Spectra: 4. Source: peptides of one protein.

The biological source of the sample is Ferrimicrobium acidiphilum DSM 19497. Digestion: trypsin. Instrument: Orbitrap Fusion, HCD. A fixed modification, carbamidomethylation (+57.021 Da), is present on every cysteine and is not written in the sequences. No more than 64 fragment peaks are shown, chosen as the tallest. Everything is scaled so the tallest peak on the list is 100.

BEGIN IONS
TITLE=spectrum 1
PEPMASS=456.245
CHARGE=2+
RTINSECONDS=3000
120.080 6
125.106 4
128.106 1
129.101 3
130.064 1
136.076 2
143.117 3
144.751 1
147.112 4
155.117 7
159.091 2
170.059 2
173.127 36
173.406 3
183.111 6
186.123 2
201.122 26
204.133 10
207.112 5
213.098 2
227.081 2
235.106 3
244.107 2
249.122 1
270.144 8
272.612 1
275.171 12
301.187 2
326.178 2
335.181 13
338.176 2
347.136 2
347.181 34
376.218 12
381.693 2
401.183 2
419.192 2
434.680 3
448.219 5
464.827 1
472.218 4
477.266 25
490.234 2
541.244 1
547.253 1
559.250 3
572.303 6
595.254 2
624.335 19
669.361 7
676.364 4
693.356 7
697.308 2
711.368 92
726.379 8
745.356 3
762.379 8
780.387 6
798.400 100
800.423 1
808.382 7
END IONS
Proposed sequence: LSSFTTAGK
ID confidence: 0.99
Close rivals: -
Fragment annotation:
ion	m/z
y8	798.40
y7	711.37
a2	173.13
y7-H2O²⁺	347.18
b2	201.12
y5	477.27
y6	624.34
y3	275.17
y4	376.22
y2	204.13
b3-H2O	270.14
y7-H2O	693.36
b2-H2O	183.11
y8-H2O	780.39
imm. F	120.08
SF-CO internal	207.11
y1	147.11
y1-H2O	129.10
SF internal	235.11
y2-H2O	186.12
FT internal	249.12

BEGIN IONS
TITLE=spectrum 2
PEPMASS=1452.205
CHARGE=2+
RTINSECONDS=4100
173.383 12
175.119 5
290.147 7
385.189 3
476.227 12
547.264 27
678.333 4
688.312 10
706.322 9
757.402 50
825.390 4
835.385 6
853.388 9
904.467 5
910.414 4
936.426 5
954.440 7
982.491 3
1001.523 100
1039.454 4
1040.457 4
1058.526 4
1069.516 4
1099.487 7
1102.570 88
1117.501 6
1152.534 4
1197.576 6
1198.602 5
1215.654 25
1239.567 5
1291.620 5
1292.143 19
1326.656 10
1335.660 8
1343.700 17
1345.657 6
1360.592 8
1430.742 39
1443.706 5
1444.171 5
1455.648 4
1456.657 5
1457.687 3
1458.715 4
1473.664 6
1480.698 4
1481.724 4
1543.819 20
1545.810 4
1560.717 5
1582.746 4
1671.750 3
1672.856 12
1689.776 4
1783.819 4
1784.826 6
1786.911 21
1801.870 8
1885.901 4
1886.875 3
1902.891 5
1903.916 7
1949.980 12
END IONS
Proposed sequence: AYSPTWFTYNELSQITPFPIAWDR
ID confidence: 0.99
Close rivals: -
Fragment annotation:
ion	m/z
y8	1001.52
y9	1102.57
y6	757.40
y12	1430.74
y4	547.26
y10	1215.65
y15	1786.91
y13	1543.82
y11	1343.70
y16	1949.98
y14	1672.86
y3	476.23
b6-H2O	688.31
y22-NH3²⁺	1326.66
b6	706.32
b7	853.39
b15	1801.87
b11	1360.59
b8	954.44
y2	290.15
b9-H2O	1099.49
b12	1473.66
b9	1117.50
b15-NH3	1784.83
b7-H2O	835.39
p-NH3²⁺	1443.71
y1	175.12
y7	904.47
b16	1902.89
b13	1560.72
b12-NH3	1456.66
b8-H2O	936.43
a7	825.39
b15-H2O	1783.82
b12-H2O	1455.65
b14-NH3	1671.75
PTW internal	385.19

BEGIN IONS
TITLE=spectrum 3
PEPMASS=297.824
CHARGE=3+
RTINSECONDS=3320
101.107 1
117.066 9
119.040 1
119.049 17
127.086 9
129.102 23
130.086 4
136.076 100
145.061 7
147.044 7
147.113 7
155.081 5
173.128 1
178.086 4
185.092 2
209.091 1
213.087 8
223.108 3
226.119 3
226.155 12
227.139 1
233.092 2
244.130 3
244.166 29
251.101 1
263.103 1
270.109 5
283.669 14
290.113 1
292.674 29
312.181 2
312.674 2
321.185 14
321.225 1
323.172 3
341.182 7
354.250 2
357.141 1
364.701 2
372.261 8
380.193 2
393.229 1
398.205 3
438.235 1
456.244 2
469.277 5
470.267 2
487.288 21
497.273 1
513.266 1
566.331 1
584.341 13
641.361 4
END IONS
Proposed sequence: YSGPDKPK
ID confidence: 0.99
Close rivals: -
Fragment annotation:
ion	m/z
imm. Y	136.08
y2	244.17
y5²⁺	292.67
y1-H2O	129.10
y4	487.29
y6²⁺	321.19
y5-H2O²⁺	283.67
y5	584.34
y2-H2O	226.16
SG-CO internal	117.07
GP-CO internal	127.09
y3	372.26
PD internal	213.09
SG internal	145.06
y1	147.11
PDK internal	341.18
y4-H2O	469.28
GP internal	155.08
GPD internal	270.11
y6	641.36
y1-NH3	130.09
a2	223.11
DK internal	244.13
GPDK internal	398.21
y7²⁺	364.70
PD-CO internal	185.09
y3-H2O	354.25
y6-NH3²⁺	312.67
b2-H2O	233.09
y6-H2O²⁺	312.18
SGPD internal	357.14
y5-H2O	566.33
y2-NH3	227.14
imm. K	101.11
b2	251.10
PDKP internal	438.24
b3-H2O	290.11

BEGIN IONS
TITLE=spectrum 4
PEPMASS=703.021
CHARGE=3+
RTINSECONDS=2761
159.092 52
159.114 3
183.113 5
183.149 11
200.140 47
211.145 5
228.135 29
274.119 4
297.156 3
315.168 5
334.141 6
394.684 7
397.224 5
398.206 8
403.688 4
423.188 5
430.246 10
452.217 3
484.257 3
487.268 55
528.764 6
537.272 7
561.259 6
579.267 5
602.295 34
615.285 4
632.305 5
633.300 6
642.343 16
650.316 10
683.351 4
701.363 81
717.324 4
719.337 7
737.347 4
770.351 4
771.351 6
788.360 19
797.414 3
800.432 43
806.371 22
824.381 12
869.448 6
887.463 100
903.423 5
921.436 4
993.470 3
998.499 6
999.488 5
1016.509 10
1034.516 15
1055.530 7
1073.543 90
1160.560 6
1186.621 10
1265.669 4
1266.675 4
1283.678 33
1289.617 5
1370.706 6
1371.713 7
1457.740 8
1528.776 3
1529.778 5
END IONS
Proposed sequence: NLSTYASSPIWSVVDGPWK
ID confidence: 0.99
Close rivals: -
Fragment annotation:
ion	m/z
y8	887.46
y9	1073.54
y6	701.36
y4	487.27
imm. W	159.09
a2	200.14
y7	800.43
y5	602.30
y11	1283.68
b2	228.14
b8-H2O	806.37
y11²⁺	642.34
b10	1034.52
b8	824.38
PI-CO internal	183.15
b10-H2O	1016.51
b6	650.32
y3	430.25
y10	1186.62
y13	1457.74
b4-H2O	398.21
y9²⁺	537.27
y12+i	1371.71
b7-H2O	719.34
y9-H2O	1055.53
y12	1370.71
y9-NH3²⁺	528.76
y8-H2O	869.45
PI internal	211.15
STYA internal	423.19
b12-H2O	1289.62
y14+i	1529.78
b6-H2O	632.31
b9-H2O	903.42
PIW internal	397.22
b3	315.17
b7	737.35
y11-H2O+i	1266.68
WS internal	274.12
y6-H2O	683.35
b9	921.44
y11-H2O	1265.67
b3-H2O	297.16
y14	1528.78
SPIW internal	484.26

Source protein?
Bacterial extracellular solute-binding protein (FEAC_09250, A0A0D8FVB3).

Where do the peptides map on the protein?
AYSPTWFTYNELSQITPFPIAWDR (176-199), NLSTYASSPIWSVVDGPWK (235-253), LSSFTTAGK (254-262), YSGPDKPK (271-278).

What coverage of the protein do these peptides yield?
10% (60 of 612 residues).